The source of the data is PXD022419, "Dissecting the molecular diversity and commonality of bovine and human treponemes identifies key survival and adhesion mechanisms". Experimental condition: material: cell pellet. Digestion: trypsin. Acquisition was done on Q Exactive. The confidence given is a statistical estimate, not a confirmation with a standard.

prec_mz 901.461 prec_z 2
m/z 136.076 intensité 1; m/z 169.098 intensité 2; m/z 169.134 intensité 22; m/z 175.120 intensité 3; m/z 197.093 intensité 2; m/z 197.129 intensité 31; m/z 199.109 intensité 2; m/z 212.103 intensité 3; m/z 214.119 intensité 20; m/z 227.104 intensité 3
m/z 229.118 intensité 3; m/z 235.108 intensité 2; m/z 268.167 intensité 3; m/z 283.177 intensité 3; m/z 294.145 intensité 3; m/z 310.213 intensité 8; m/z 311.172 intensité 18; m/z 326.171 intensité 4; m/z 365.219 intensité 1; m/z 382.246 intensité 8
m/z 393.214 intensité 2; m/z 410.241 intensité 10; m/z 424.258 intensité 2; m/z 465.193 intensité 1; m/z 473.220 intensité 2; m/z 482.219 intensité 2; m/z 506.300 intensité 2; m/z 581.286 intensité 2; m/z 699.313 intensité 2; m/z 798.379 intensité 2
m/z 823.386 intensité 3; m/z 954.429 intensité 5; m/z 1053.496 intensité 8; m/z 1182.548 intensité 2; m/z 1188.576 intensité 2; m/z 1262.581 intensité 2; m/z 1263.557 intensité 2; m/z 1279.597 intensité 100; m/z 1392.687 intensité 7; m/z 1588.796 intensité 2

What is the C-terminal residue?
The residue is arginine (R).

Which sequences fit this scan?
VNPVIPEVMNQVC[Carbamidomethyl]FR
Est. probability: 99%
Next best: -

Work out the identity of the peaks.
y10+ 1279.60 | int. PV 197.13 | int. PV-CO 169.13 | b2+ 214.12 | b3+ 311.17 | b4+ 410.24 | int. PVI 310.21 | a4+ 382.25 | y8+ 1053.50 | y11+ 1392.69 | y7+ 954.43 | int. PEV 326.17 | int. PE 227.10 | int. EV 229.12 | b3-NH3+ 294.15 | y1+ 175.12 | int. NP 212.10 | a3+ 283.18 | y6+ 823.39 | y10-NH3+ 1262.58 | int. NPVI 424.26 | int. PEVMNQ 699.31 | y9+ 1182.55 | b4-NH3+ 393.21 | y3+ 482.22 | b2-NH3+ 197.09 | b5-NH3+ 506.30 | y4+ 581.29 | y13+ 1588.80 | int. PE-CO 199.11 | int. VMNQ 473.22 | y3-NH3+ 465.19

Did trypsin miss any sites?
None were missed.

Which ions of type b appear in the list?
b2, b3 and b4.

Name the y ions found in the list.
y1, y3, y4, y6, y7, y8, y9, y10, y11 and y13.